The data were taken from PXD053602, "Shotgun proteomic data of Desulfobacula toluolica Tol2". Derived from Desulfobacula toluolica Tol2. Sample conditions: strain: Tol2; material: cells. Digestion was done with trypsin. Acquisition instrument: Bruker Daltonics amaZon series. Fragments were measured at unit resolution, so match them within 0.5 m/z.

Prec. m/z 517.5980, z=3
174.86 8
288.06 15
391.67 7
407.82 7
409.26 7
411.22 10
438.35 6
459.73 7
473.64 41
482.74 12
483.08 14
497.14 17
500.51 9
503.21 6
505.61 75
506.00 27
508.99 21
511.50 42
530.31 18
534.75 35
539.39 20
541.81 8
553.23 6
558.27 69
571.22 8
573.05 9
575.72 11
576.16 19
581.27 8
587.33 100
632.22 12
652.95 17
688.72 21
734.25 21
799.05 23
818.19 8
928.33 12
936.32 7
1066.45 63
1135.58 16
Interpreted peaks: y5 = 587.33, y9²⁺ = 505.61, b9-H2O²⁺ or y13-H2O³⁺ = 473.64, y6 = 734.25, b13²⁺ = 688.72, b11²⁺ = 576.16, y4 = 530.31, y2 = 288.06, b9²⁺ = 483.08, b12²⁺ = 632.22, y7²⁺ = 411.22, y1 = 174.86, b8²⁺ = 409.26
Suggested sequence: NMKPATSSFGEILR
Probability correct: 0.99
Precursor mass error: -12.9 ppm
Share of listed intensity explained: 43%
Backbone bonds with an ion: 8 of 13
Source protein: Small ribosomal subunit protein bS1 (rpsA2, K0NAU4)
Protein's organism: Desulfobacula toluolica
Precursor neutral mass: 1549.772 Da
Order not shown by the fragments: N1-A5, T6-S7